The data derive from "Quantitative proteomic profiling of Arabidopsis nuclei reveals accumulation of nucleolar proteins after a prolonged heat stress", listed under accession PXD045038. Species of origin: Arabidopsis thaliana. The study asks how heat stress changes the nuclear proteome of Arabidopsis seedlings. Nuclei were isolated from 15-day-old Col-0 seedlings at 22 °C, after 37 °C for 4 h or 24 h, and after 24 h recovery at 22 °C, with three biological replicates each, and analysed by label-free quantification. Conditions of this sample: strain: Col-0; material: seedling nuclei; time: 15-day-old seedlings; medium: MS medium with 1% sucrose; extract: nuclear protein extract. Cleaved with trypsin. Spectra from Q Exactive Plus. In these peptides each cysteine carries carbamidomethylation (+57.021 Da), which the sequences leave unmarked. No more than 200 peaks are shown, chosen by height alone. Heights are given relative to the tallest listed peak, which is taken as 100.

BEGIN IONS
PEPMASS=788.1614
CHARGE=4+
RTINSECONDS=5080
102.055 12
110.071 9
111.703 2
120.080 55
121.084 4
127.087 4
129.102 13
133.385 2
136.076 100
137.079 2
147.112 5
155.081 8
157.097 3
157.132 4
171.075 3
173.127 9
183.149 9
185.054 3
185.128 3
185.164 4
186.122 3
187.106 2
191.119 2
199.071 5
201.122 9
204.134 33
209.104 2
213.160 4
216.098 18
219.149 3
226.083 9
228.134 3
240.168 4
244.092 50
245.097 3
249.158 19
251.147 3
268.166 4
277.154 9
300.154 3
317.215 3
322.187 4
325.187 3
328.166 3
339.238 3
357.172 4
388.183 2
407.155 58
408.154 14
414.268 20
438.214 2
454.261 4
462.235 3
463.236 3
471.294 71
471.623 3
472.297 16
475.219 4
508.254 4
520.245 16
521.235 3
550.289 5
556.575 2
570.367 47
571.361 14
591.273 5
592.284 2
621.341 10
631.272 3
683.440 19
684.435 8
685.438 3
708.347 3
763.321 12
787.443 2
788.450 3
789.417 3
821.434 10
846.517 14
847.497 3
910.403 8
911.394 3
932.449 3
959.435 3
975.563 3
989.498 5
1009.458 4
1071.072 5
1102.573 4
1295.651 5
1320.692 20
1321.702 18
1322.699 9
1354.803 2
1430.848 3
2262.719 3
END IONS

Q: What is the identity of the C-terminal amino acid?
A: The residue is lysine (K).

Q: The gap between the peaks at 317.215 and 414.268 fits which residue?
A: The gap comes to 97.053. The residue that fits is proline (P), residue mass 97.053.

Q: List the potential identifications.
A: NEYLAGDFVSLADLAHLPFTEYLVGPIGK
Estimated confidence: 99%

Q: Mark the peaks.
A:
m/z 102.06: immonium E
m/z 110.07: immonium H
m/z 120.08: immonium F
m/z 121.08: immonium F+i
m/z 127.09: int. GP-CO
m/z 129.10: y1-H2O
m/z 136.08: immonium Y
m/z 137.08: immonium Y+i
m/z 147.11: y1
m/z 155.08: int. GP
m/z 157.10: int. VG
m/z 157.13: int. LA-CO
m/z 173.13: int. SL-CO
m/z 185.13: int. LA
m/z 185.16: int. LV-CO
m/z 186.12: y2-H2O
m/z 187.11: y2-NH3
m/z 201.12: int. SL
m/z 204.13: y2
m/z 209.10: int. AH
m/z 213.16: int. LV
m/z 216.10: a2
m/z 226.08: b2-H2O
m/z 244.09: b2
m/z 245.10: b2+i
m/z 249.16: int. YL-CO
m/z 268.17: int. GPI
m/z 277.15: int. YL
m/z 300.15: int. LAD
m/z 317.22: y3
m/z 322.19: int. LAH
m/z 325.19: int. GPIG
m/z 407.16: b3
m/z 408.15: b3+i
m/z 414.27: y4
m/z 454.26: y5-NH3
m/z 471.29: y5
m/z 472.30: y5+i
m/z 475.22: int. PFTE
m/z 520.25: b4
m/z 570.37: y6
m/z 591.27: b5
m/z 631.27: b6-NH3
m/z 683.44: y7
m/z 763.32: b7
m/z 846.52: y8
m/z 910.40: b8
m/z 975.56: y9
m/z 1009.46: b9
m/z 1071.07: y20^2
m/z 1320.69: y12
m/z 1321.70: y12+i
m/z 1322.70: y12+2i